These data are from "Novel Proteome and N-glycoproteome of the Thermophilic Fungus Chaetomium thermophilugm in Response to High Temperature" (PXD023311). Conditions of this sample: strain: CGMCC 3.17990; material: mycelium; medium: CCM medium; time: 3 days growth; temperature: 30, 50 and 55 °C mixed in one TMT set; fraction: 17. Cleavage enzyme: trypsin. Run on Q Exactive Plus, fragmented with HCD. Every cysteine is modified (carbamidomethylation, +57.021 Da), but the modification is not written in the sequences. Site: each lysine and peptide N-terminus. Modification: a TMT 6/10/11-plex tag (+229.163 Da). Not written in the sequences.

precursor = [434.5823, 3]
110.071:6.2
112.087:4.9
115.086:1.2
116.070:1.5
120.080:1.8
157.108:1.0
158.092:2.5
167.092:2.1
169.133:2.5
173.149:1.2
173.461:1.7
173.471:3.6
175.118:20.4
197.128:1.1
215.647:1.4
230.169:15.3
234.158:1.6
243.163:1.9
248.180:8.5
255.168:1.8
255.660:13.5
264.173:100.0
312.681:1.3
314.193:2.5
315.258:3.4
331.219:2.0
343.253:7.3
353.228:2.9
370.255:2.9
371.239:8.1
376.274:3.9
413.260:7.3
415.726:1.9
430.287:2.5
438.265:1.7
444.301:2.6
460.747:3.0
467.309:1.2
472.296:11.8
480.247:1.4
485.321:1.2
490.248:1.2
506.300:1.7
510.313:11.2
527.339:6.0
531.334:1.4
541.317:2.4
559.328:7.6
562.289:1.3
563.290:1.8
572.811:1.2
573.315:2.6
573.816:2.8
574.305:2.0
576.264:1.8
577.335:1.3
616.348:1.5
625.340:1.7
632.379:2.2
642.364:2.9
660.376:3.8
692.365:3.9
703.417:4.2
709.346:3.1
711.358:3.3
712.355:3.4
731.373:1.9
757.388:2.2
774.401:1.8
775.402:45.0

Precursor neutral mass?
It comes to 1300.725 Da, via (m/z − 1.00728) × 3.

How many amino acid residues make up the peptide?
Its length is 9 residues.

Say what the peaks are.
- y1 +R, 175.118
- y2 +R, 331.219
- y3 +V, 430.287
- y3++, 215.647
- y4 +P, 527.339
- y4++, 264.173
- y5 +D, 642.364
- y7++ +ST, 415.726
- y8++ +E, 480.247
- b1 +L, 343.253
- b2 +E, 472.296
- b3 +S, 559.328
- b4 +T, 660.376
- b5 +D, 775.402
- y1-H2O, 157.108
- y1-NH3, 158.092
- y2-NH3, 314.193
- y3-NH3, 413.260
- y4-NH3, 510.313
- y4-NH3++, 255.660
- y5-NH3, 625.340
- y5-H2O++, 312.681
- b3-H2O, 541.317
- b5-H2O, 757.388
- a1, 315.258
- a2, 444.301
- a3, 531.334
- a4, 632.379
- int(PV-CO), 169.133
- int(PV), 197.128
- int(PVR), 353.228
- R-NH3 immonium, 112.087
- cleaved tag, 230.169

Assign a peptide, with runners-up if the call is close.
LESTDPVRR (confident, 99%)

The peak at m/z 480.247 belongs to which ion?
What appears at m/z 480.247 is y8++, namely the last 8 residues (ESTDPVRR), charge 2+.

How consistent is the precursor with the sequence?
The calculated m/z comes out at 434.5840, for an error of -3.9 ppm.

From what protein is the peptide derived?
Uncharacterized protein (CTHT_0040070, G0S8R5, Chaetomium thermophilum), residues 358 to 366.

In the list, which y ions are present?
y1, y2, y3, y4, y5, y7 and y8.